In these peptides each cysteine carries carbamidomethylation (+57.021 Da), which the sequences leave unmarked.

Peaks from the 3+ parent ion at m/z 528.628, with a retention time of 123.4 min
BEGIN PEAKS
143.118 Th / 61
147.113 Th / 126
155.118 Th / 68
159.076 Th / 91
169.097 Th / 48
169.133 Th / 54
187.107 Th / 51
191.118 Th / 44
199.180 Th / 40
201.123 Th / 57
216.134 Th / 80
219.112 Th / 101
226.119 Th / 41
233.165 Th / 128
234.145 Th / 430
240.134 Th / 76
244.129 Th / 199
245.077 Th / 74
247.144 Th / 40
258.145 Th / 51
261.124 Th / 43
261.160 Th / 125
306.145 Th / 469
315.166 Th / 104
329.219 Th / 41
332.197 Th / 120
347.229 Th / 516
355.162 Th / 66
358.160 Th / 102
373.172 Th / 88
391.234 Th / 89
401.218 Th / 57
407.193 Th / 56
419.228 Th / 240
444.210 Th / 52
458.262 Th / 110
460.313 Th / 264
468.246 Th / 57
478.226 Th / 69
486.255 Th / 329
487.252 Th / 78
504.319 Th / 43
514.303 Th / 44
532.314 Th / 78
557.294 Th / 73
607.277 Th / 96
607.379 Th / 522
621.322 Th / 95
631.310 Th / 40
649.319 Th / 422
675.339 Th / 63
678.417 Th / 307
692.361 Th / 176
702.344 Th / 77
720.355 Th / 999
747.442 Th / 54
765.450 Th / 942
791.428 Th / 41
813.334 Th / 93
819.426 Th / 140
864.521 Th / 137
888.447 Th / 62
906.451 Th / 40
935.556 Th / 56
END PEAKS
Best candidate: KDEIYAVSAFILSK [0.99]
Molecular formula: C74H118N16O22; Calculated monoisotopic mass: 1582.8607 Da; Share of listed intensity explained: 86%; Bond coverage: 12 of 13; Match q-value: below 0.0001; Precursor neutral mass: 1582.862 Da
Peak assignments: 147.113 [y1] | 234.145 [y2] | 347.229 [y3] | 460.313 [y4] | 607.379 [y5] | 678.417 [y6] | 765.450 [y7] | 864.521 [y8] | 935.556 [y9] | 244.129 [b2] | 373.172 [b3] | 486.255 [b4] | 649.319 [b5] | 720.355 [b6] | 819.426 [b7] | 906.451 [b8] | 329.219 [y3-H2O] | 747.442 [y7-H2O] | 226.119 [b2-H2O] | 355.162 [b3-H2O] | 468.246 [b4-H2O] | 631.310 [b5-H2O] | 702.344 [b6-H2O] | 888.447 [b8-H2O] | 216.134 [a2] | 458.262 [a4] | 621.322 [a5] | 692.361 [a6] | 791.428 [a7] | 159.076 [int(SA)] | 169.097 [int(VS-H2O)] | 187.107 [int(VS)] | 191.118 [int(AF-CO)] | 201.123 [int(LS)] | 219.112 [int(AF)] | 233.165 [int(FI-CO)] | 240.134 [int(AVS-H2O)] | 245.077 [int(DE)] | 258.145 [int(AVS)] | 261.160 [int(FI)] | 306.145 [int(SAF)] | 332.197 [int(AFI)] | 358.160 [int(DEI)] | 419.228 [int(SAFI)]

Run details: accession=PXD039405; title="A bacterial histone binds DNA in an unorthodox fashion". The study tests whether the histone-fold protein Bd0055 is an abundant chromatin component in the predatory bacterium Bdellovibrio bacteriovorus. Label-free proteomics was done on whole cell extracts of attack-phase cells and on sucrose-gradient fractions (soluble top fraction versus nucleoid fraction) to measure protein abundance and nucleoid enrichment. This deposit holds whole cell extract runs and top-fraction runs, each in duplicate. Sample details: organism: Bdellovibrio bacteriovorus; material: cells; extract: whole cell extract; method: Q Exactive, HCD, 120 min gradient. The digestion used trypsin. Fragmentation method: HCD.